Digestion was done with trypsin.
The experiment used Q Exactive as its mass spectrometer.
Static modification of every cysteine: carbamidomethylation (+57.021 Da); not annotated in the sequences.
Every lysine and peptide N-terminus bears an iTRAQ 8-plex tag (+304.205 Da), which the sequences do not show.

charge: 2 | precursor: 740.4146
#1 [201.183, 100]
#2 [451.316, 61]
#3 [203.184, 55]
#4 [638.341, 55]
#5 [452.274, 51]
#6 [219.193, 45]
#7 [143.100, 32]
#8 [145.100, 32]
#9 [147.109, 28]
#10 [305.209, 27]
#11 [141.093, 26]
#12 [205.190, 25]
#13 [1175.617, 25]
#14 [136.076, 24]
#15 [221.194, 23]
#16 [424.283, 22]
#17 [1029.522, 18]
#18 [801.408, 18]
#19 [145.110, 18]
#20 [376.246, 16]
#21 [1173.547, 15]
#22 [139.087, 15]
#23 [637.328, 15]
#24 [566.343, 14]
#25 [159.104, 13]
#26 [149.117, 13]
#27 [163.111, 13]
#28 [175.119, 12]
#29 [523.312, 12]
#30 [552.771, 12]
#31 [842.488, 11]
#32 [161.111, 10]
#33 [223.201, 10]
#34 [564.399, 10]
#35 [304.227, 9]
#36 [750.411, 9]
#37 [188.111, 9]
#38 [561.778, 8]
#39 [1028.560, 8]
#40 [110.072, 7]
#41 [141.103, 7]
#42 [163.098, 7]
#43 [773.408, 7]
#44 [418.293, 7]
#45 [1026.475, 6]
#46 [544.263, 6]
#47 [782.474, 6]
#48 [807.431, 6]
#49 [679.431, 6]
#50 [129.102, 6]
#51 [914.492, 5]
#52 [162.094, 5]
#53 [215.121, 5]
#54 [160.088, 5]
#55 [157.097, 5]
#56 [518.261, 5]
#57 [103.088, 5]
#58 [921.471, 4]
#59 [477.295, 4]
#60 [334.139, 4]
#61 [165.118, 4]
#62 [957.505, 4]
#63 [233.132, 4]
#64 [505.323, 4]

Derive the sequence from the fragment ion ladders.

The precursor ion at m/z 740.4146 carries charge 2+, so its neutral mass is 1478.815 Da.

The y series goes from the C-terminus, and its starting value is water plus a proton (19.018):
y1 451.316: +432.298 = K(+304.21)
y2 566.343: +115.027 = D
y3 679.431: +113.088 = L/I
y4 842.488: +163.057 = Y
y5 957.505: +115.017 = possibly D
y6 1028.560: +71.055 = A
What is left from the last y ion to MH+: 451.26 = F with the terminal +304.21

Stepping through the b ions from the N-terminus, beginning from a proton (1.007):
b1 452.274: +451.267 = F with the terminal +304.21
b2 523.312: +71.038 = A
b3 638.341: +115.029 = possibly D
b4 801.408: +163.067 = Y
b5 914.492: +113.084 = L/I
b6 1029.522: +115.030 = D
Step from the final b ion to the whole peptide (MH+ - H2O): 432.29 = K(+304.21)

So far the sequence reads FA[115.029 Da]YLDK, with masses in place of the unread parts. Any L could be I.

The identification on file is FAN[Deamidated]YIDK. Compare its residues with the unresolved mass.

115.029 Da is N[Deamidated], whose residues add up to 115.027.
Its calculated mass is 1478.823 Da, and the precursor gives 1478.815.

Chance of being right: 0.99
Peak identities: Y immonium at 136.076, whole tag at 305.209, a_1 at 424.283, y_1 at 451.316, b_1 at 452.274, b_2 at 523.312, y_2 at 566.343, b_3 at 638.341, y_3 at 679.431, a_4 at 773.408, b_4 at 801.408, y_4 at 842.488, b_5 at 914.492, y_5 at 957.505, y_6 at 1028.560, b_6 at 1029.522